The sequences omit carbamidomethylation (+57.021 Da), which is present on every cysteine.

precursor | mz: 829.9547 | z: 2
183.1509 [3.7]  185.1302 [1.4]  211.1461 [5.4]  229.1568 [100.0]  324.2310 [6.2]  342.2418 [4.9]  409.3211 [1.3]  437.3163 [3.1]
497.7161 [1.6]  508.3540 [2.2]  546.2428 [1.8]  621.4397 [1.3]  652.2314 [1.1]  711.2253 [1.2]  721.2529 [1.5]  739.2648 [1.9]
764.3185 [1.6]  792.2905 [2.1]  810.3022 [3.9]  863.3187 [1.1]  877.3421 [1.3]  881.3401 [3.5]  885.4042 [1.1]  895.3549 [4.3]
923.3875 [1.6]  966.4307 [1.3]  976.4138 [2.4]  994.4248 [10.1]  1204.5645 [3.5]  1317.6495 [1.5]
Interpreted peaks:
* 185.1302 = b2
* 211.1461 = y2-18
* 229.1568 = y2
* 324.2310 = y3-18
* 342.2418 = y3
* 437.3163 = y4-18
* 764.3185 = b7
* 877.3421 = b8-18
* 895.3549 = b8
* 966.4307 = a9
* 976.4138 = b9-18
* 994.4248 = b9
* 1204.5645 = b11
* 1317.6495 = b12
Proposed peptide: AIASCTCMVPLLLPL (fairly confident)
PTMs: only the fixed ones | Chemical formula: C73H127N17O20S3 | Theoretical neutral mass: 1657.8605 Da | Share of listed intensity explained: 83% | Bond coverage: 7 of 14 | Peptide ends: one end was not made by the enzyme | Residues whose order the peaks leave open: A1-I2, A3-C7, P10-L11, P14-L15

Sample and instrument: The protease here was trypsin. MS/MS on Orbitrap Fusion Lumos, fragmentation by HCD.